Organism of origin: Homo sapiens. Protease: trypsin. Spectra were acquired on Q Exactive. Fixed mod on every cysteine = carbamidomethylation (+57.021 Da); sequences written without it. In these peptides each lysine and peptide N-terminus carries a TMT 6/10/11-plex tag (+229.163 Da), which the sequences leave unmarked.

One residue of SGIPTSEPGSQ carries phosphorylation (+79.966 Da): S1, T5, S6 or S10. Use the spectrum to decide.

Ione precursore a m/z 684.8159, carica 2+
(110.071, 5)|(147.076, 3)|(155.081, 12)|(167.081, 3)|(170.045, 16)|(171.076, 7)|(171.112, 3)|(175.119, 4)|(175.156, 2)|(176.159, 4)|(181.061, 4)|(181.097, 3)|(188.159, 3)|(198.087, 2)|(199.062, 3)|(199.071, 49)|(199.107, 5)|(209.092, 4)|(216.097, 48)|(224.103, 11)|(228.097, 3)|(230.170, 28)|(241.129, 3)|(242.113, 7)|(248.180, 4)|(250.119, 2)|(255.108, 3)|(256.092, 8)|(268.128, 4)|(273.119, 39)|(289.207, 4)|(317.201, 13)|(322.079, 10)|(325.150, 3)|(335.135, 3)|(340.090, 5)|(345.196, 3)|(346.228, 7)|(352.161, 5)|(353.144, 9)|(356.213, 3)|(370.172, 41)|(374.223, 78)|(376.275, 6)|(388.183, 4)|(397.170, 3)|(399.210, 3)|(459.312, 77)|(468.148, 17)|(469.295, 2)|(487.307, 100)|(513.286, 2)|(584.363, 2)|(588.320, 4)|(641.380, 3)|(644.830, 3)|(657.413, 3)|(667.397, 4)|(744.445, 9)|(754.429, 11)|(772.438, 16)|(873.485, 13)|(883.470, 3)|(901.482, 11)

The site that agrees with y4 at 468.148, b6 at 772.438 and b7 at 901.482 is S10 and not S6. y4 at 468.148, b6 at 772.438 and b7 at 901.482: consistent with S10, not with T5. A modification at S10 accounts for b2 at 374.223, y4 at 468.148 and b3 at 487.307, whereas one at S1 does not. It is on S10, making the peptide SGIPTSEPGS[Phospho]Q.

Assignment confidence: near certain
Identified fragments: 147.076 (y1), 155.081 (internal PG), 171.112 (internal GI), 181.097 (internal PT-H2O), 199.107 (internal PT), 216.097 (y2-H3PO4), 230.170 (cleaved tag), 273.119 (y3-H3PO4), 289.207 (a1), 317.201 (b1), 322.079 (internal PGS[Phospho]), 346.228 (a2), 356.213 (b2-H2O), 370.172 (y4-H3PO4), 374.223 (b2), 459.312 (a3), 468.148 (y4), 469.295 (b3-H2O), 487.307 (b3), 584.363 (b4), 667.397 (b5-H2O), 744.445 (a6), 754.429 (b6-H2O), 772.438 (b6), 873.485 (a7), 883.470 (b7-H2O), 901.482 (b7)